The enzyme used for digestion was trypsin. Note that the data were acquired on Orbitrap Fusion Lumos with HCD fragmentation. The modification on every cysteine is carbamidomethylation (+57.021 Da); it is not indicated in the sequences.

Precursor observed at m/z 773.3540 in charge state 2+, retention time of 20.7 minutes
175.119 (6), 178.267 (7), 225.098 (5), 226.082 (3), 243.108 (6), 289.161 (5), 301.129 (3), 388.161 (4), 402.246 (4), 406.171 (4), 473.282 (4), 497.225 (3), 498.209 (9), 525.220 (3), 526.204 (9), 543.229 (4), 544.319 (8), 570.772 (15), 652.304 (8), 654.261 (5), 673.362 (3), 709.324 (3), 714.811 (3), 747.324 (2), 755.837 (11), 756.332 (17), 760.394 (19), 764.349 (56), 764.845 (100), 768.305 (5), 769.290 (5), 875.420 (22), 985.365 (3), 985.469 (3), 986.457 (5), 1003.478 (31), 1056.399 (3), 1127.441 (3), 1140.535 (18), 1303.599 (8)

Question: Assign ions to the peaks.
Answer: 175.12 y1; 289.16 y2; 402.25 y3; 473.28 y4; 544.32 y5; 673.36 y6; 760.39 y7; 875.42 y8; 1003.48 y9; 1140.54 y10; 570.77 y10++; 1303.60 y11; 652.30 y11++; 709.32 y12++; 243.11 b2; 406.17 b3; 543.23 b4; 985.47 y9-H2O; 986.46 y9-NH3; 225.10 b2-H2O; 226.08 b2-NH3; 388.16 b3-H2O; 525.22 b4-H2O; 526.20 b4-NH3; 654.26 b5-NH3; 768.31 b6-H2O; 769.29 b6-NH3; 985.37 b8-NH3; 1056.40 b9-NH3; 1127.44 b10-NH3; 764.35 precursor-H2O++; 764.85 precursor-NH3++; 301.13 int(YH)

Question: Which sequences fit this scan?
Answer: QNYHQDSEAAINR
Certainty: 0.99

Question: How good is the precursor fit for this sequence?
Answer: Compared with the calculated m/z (773.3557), the error amounts to -2.2 ppm.

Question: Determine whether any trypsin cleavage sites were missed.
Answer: There are none.

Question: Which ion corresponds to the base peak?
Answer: m/z 764.845 is precursor-NH3++: the whole peptide after loss of ammonia.